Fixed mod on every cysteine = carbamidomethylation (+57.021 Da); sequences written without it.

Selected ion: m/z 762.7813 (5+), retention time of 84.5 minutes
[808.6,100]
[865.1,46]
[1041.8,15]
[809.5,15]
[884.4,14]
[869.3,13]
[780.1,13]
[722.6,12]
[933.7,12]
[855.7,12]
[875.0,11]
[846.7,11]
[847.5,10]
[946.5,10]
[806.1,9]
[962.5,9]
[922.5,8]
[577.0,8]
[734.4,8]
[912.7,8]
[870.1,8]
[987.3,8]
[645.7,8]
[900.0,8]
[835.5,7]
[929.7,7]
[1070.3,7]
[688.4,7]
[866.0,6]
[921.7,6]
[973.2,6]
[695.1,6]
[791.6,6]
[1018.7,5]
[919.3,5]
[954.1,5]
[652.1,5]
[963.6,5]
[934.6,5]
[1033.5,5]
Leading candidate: unidentified

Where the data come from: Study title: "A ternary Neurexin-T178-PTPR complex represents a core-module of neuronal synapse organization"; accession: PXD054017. The study's record names Mus musculus and Rattus norvegicus. The sample: material: brain membrane fraction; treatment: affinity purification with anti-NRX1-3; method: Orbitrap Elite, CID top10. Proteolysis: trypsin. Fragmentation was carried out by CID. Low-resolution MS/MS; allow 0.5 m/z on fragment masses.